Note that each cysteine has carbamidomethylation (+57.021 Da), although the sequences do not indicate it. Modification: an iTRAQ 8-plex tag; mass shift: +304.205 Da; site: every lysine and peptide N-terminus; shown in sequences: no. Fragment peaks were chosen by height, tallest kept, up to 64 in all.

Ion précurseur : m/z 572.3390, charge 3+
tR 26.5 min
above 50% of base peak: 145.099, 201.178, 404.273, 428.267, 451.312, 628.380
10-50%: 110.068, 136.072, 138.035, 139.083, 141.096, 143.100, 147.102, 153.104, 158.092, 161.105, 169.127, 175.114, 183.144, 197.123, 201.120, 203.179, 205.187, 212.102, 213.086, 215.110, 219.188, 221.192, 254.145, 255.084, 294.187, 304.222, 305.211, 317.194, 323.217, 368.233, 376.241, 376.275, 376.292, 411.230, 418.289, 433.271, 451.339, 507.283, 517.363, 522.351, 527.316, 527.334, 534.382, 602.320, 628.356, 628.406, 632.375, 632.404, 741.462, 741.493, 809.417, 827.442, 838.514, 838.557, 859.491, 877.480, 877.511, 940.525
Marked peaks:
| m/z | ion |
|---|---|
| 428.267 | y4 |
| 527.334 | y5 +V |
| 628.380 | y6 +T |
| 741.462 | y7 +I |
| 838.514 | y8 +P |
| 404.273 | b1 +V |
| 517.363 | b2 +L |
| 632.404 | b3 +N(deam) |
| 877.480 | b6 +TGS |
| 158.092 | y1-NH3 |
| 215.110 | y2-NH3 |
| 411.230 | y4-NH3 |
| 859.491 | b6-H2O |
| 376.292 | a1 |
| 305.211 | whole tag |
First choice: VLN(deam)TGSPITVPVGR
Confidence: almost certain
Other possibilities: n/a
Modified residues: deamidation on N3; Formula: C69[13C]7H131N20[15N]O23; Precursor error: +1.2 ppm; Share of listed intensity explained: 32%; Cleavages seen: 8 of 13; Measured neutral mass: 1713.995 Da; Order not shown by the fragments: T4-S6, P11-R14

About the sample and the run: Organism(s): Arachis hypogaea. Experimental condition: run type: fraction series; material: shell; extract: high-pH reversed-phase peptide fraction; itraq channels: mixed treatment conditions. Protease used: trypsin. These spectra were measured on TripleTOF 5600.